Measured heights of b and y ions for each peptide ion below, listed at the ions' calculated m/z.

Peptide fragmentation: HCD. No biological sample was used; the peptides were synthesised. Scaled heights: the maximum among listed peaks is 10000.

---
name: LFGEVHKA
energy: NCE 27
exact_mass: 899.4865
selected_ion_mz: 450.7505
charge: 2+
masses: [218.150, 261.160, 318.181, 320.674, 355.209, 394.208, 406.227, 447.224, 454.277, 583.320, 640.341, 683.351, 787.410]
heights: [700, 1801, 200, 400, 1100, 2200, 200, 200, 900, 300, 10000, 200, 4500]
ion: ["y2+", "b2+", "b3+", "y6++", "y3+", "y7++", "b7++", "b4+", "y4+", "y5+", "y6+", "b6+", "y7+"]

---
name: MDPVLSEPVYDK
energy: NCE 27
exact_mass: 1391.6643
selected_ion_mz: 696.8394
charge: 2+
masses: [147.113, 247.075, 262.140, 344.127, 443.196, 556.280, 573.806, 621.324, 631.319, 643.312, 750.367, 837.399, 950.483, 1049.551, 1146.604, 1261.631]
heights: [200, 1000, 400, 700, 800, 800, 10000, 1801, 300, 200, 600, 3999, 5498, 1000, 1600, 300]
ion: ["y1+", "b2+", "y2+", "b3+", "b4+", "b5+", "y10++", "y5+", "y11++", "b6+", "y6+", "y7+", "y8+", "y9+", "y10+", "y11+"]

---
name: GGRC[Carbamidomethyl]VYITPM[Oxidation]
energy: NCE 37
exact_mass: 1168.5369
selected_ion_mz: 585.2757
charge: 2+
masses: [166.053, 263.106, 271.151, 364.154, 431.182, 530.250, 693.314, 806.398, 907.445]
heights: [2600, 10000, 500, 800, 300, 500, 1801, 1100, 1500]
ion: ["y1+", "y2+", "b3+", "y3+", "b4+", "b5+", "b6+", "b7+", "b8+"]

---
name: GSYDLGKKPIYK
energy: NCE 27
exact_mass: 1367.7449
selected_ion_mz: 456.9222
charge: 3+
masses: [145.061, 147.113, 260.660, 310.176, 417.266, 423.151, 473.808, 520.313, 531.321, 612.853, 648.408, 656.369, 833.524, 946.608]
heights: [1200, 500, 400, 500, 600, 200, 2200, 900, 3799, 10000, 400, 800, 400, 100]
ion: ["b2+", "y1+", "y4++", "y2+", "y7++", "b4+", "y8++", "y4+", "y9++", "y10++", "y5+", "y11++", "y7+", "y8+"]

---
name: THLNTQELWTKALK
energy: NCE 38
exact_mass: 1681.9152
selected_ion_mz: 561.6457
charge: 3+
masses: [147.113, 239.114, 260.197, 280.692, 284.148, 331.234, 348.177, 352.198, 373.732, 412.698, 430.274, 459.329, 466.241, 560.377, 562.280, 567.289, 609.348, 695.347, 746.456, 824.390, 859.540, 937.474, 988.583, 1116.641, 1123.553, 1217.689]
heights: [3201, 10000, 1700, 200, 1300, 3301, 400, 5098, 600, 400, 200, 2600, 3501, 5298, 200, 2200, 200, 2000, 4900, 2900, 1400, 800, 800, 100, 200, 100]
ion: ["y1+", "b2+", "y2+", "y5++", "b5++", "y3+", "b6++", "b3+", "y6++", "b7++", "y7++", "y4+", "b4+", "y5+", "b9++", "b5+", "y10++", "b6+", "y6+", "b7+", "y7+", "b8+", "y8+", "y9+", "b9+", "y10+"]

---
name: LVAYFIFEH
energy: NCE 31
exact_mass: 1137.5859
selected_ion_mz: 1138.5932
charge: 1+
masses: [156.077, 284.197, 285.119, 432.188, 447.260, 545.272, 594.329, 692.340]
heights: [7202, 4900, 3401, 10000, 4299, 4299, 7002, 2700]
ion: ["y1+", "b3+", "y2+", "y3+", "b4+", "y4+", "b5+", "y5+"]

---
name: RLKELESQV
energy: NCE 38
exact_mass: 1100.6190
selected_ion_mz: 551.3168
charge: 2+
masses: [118.086, 246.145, 264.169, 270.192, 320.711, 385.232, 398.287, 428.748, 492.777, 527.330, 640.414, 769.457, 856.489, 984.547]
heights: [2200, 1000, 900, 1801, 700, 1899, 1899, 1899, 1700, 5698, 2500, 10000, 2500, 1700]
ion: ["y1+", "y2+", "b4++", "b2+", "b5++", "b6++", "b3+", "b7++", "b8++", "b4+", "b5+", "b6+", "b7+", "b8+"]

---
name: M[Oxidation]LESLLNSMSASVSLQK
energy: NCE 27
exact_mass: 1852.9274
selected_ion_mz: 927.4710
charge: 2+
masses: [147.113, 261.127, 275.171, 388.255, 390.169, 475.287, 477.201, 574.356, 590.285, 661.388, 703.370, 732.425, 797.411, 817.412, 819.457, 904.444, 950.498, 1035.485, 1037.530, 1151.573, 1264.657, 1377.741, 1464.773, 1593.815]
heights: [714, 6191, 1428, 1190, 5713, 5713, 2380, 1190, 2856, 2620, 2856, 1904, 476, 952, 3809, 1428, 3333, 952, 5239, 10000, 7617, 1428, 3096, 1428]
ion: ["y1+", "b2+", "y2+", "y3+", "b3+", "y4+", "b4+", "y5+", "b5+", "y6+", "b6+", "y7+", "y15++", "b7+", "y8+", "b8+", "y9+", "b9+", "y10+", "y11+", "y12+", "y13+", "y14+", "y15+"]

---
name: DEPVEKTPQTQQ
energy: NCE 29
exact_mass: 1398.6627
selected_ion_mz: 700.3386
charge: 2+
masses: [147.076, 245.077, 275.135, 342.130, 376.183, 441.198, 504.241, 570.241, 578.304, 601.294, 698.336, 702.342, 799.383, 830.437, 959.479, 1024.495, 1058.548, 1125.542, 1155.600, 1253.601]
heights: [2400, 1600, 800, 1000, 1000, 400, 100, 400, 10000, 2800, 200, 1100, 1200, 1300, 2200, 400, 700, 200, 1000, 200]
ion: ["y1+", "b2+", "y2+", "b3+", "y3+", "b4+", "y4+", "b5+", "y10++", "y5+", "b6+", "y6+", "b7+", "y7+", "y8+", "b9+", "y9+", "b10+", "y10+", "b11+"]

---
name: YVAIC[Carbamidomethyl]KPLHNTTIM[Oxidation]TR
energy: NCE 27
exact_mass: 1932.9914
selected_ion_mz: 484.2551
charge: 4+
masses: [175.119, 263.139, 276.167, 334.176, 423.202, 426.716, 433.229, 443.243, 495.245, 496.587, 534.281, 536.286, 541.794, 551.787, 557.961, 590.983, 600.314, 637.334, 649.340, 664.361, 699.864, 738.381, 744.377, 800.919, 836.437, 852.424, 989.483, 1199.620]
heights: [100, 1899, 200, 500, 1200, 100, 200, 300, 800, 1200, 1300, 1300, 100, 200, 10000, 2900, 2000, 3101, 100, 1200, 300, 900, 4199, 1000, 400, 1000, 200, 300]
ion: ["y1+", "b2+", "y2+", "b3+", "y3+", "y7++", "b11+++", "y11+++", "y8++", "y12+++", "y13+++", "y4+", "b9++", "y9++", "y14+++", "y15+++", "y10++", "y5+", "b11++", "y11++", "b12++", "y6+", "y12++", "y13++", "y14++", "y7+", "y8+", "y10+"]

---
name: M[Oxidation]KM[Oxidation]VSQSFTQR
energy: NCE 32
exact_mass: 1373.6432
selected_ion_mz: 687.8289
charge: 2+
masses: [175.119, 276.138, 303.178, 404.225, 423.173, 522.241, 550.264, 551.294, 609.273, 614.311, 638.326, 737.332, 766.384, 853.416, 952.485, 1099.520, 1227.615]
heights: [1300, 4299, 500, 1200, 1700, 1000, 200, 900, 100, 1600, 3000, 200, 2500, 10000, 7500, 4900, 200]
ion: ["y1+", "b2+", "y2+", "y3+", "b3+", "b4+", "y9++", "y4+", "b5+", "y10++", "y5+", "b6+", "y6+", "y7+", "y8+", "y9+", "y10+"]

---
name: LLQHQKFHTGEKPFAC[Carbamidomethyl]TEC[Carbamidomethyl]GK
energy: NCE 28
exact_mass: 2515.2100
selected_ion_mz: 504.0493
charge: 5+
masses: [147.113, 204.134, 227.175, 246.650, 364.165, 377.647, 493.208, 516.791, 535.226, 541.241, 588.318, 590.264, 594.255, 599.273, 632.963, 641.661, 660.346, 692.305, 721.335, 742.829, 754.286, 811.359, 825.323, 948.940, 972.391, 1069.444]
heights: [2174, 3479, 3914, 870, 10000, 1305, 4783, 2610, 2610, 8262, 3044, 1305, 9131, 1305, 1740, 2174, 1740, 4348, 10000, 5220, 5654, 1740, 4348, 1305, 870, 3914]
ion: ["y1+", "y2+", "b2+", "b4++", "y3+", "y6++", "y4+", "b8++", "y9++", "y14+++", "b15+++", "y15+++", "y5+", "y10++", "y16+++", "b16+++", "b11++", "y12++", "y18+++", "y13++", "y6+", "y14++", "y7+", "y16++", "y8+", "y9+"]

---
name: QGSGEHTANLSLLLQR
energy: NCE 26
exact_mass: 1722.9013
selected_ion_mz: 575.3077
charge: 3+
masses: [175.119, 186.087, 265.176, 303.178, 321.719, 349.149, 416.262, 441.689, 498.231, 529.346, 541.747, 642.430, 726.402, 729.462, 769.918, 798.429, 842.546, 882.370, 956.589, 995.454, 1027.626]
heights: [400, 400, 300, 1600, 900, 700, 7500, 800, 400, 10000, 400, 8301, 400, 7700, 1400, 2400, 1899, 300, 2400, 300, 1100]
ion: ["y1+", "b2+", "y4++", "y2+", "y5++", "b7++", "y3+", "b9++", "b10++", "y4+", "b11++", "y5+", "y13++", "y6+", "y14++", "y15++", "y7+", "b9+", "y8+", "b10+", "y9+"]